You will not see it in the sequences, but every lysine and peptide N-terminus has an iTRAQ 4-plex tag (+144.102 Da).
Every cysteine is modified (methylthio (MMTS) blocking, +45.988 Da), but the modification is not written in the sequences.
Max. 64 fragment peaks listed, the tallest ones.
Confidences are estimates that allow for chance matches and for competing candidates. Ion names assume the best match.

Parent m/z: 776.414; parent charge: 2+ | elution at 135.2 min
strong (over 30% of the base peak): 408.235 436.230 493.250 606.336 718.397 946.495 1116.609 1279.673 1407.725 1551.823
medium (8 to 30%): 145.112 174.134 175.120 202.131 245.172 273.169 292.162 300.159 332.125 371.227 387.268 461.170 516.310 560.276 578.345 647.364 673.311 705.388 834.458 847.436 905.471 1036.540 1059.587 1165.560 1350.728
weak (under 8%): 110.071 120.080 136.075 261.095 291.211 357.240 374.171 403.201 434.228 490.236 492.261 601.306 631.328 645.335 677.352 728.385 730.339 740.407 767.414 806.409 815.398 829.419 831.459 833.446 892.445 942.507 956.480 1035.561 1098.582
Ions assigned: 136.08 [immonium Y] | 174.13 [a_1] | 175.12 [y_1] | 202.13 [b_1] | 245.17 [a_2] | 273.17 [b_2] | 332.13 [int EAM] | 387.27 [y_3] | 408.24 [a_3] | 436.23 [b_3] | 461.17 [int EAME] | 493.25 [b_4] | 516.31 [y_4] | 578.35 [a_5] | 606.34 [b_5] | 631.33 [y_11-H2O++] | 647.36 [y_5] | 718.40 [y_6] | 767.41 [precursor-H2O++] | 829.42 [y_7-H2O] | 834.46 [b_7] | 847.44 [y_7] | 905.47 [b_8] | 946.50 [y_8] | 1036.54 [b_9] | 1059.59 [y_9] | 1098.58 [y_10-H2O] | 1116.61 [y_10] | 1165.56 [b_10] | 1279.67 [y_11] | 1350.73 [y_12] | 1551.82 [precursor]
Ranked matches: {"GAYGIVEAMELVR": "99%"}
Modified residues: only the fixed ones; Chemical formula: C66[13C]3H114N17[15N]O20S; Intensity explained: 72%; Species: Acidithiobacillus ferrooxidans; Residues whose order the peaks leave open: L11-V12

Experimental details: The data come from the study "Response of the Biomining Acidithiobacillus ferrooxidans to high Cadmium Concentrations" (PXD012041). The sample was obtained from Acidithiobacillus ferrooxidans ATCC 53993. The sample: strain: ATCC 53993; material: cells; itraq mix: control (114), adapted to 100 mM CdSO4 (115), 60 min shock in 75 mM CdSO4 (116). Peptides were produced with trypsin as the protease. The instrument in this experiment was TripleTOF 5600.